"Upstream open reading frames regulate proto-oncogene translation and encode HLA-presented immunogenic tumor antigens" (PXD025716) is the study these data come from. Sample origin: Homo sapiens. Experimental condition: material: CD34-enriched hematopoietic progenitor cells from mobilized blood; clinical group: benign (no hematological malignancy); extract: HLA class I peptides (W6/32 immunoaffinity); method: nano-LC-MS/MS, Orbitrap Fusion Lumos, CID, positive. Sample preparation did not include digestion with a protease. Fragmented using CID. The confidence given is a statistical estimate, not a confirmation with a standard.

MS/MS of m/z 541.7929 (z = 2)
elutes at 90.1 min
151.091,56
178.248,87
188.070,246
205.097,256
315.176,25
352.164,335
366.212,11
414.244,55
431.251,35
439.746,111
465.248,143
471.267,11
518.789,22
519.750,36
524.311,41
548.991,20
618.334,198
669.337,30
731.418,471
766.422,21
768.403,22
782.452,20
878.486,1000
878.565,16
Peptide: RSAVGFLFW
Certainty: firm, 99%
PTMs: none; Explained intensity: 82%; Bond coverage: 6 of 8; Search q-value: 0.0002; Organism: Homo sapiens; Measured neutral mass: 1081.571 Da
Ions assigned:
- y1, 205.097
- b3, 315.176
- y2, 352.164
- b7 2+, 366.212
- b4, 414.244
- b8 2+, 439.746
- y3, 465.248
- b5, 471.267
- b6, 618.334
- y5, 669.337
- b7, 731.418
- y6, 768.403
- b8, 878.486